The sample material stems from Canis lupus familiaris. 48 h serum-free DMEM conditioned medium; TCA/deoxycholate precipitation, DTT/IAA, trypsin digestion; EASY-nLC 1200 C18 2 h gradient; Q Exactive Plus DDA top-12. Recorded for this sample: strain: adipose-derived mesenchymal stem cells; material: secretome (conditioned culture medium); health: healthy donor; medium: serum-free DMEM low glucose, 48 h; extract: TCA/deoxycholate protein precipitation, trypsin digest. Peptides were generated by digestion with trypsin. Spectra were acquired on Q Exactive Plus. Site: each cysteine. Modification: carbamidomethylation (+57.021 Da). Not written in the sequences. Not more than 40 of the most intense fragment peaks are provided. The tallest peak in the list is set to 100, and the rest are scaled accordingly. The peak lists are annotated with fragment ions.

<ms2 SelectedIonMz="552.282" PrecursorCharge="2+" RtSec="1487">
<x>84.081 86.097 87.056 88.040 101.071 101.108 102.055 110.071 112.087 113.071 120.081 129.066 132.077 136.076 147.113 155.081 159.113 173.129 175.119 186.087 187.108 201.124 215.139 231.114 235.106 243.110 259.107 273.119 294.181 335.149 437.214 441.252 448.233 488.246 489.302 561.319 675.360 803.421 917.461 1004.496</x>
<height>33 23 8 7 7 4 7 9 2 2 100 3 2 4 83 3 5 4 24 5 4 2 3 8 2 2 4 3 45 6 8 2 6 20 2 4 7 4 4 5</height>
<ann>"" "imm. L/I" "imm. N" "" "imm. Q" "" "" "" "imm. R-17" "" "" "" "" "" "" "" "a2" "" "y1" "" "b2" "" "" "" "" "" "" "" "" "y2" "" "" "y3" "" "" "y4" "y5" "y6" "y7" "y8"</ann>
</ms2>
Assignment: VSNQNLLCR [0.99]
Modifications: only the fixed ones; Molecular formula: C44H78N16O15S; Calculated mass: 1102.5553 Da; Explained intensity: 23%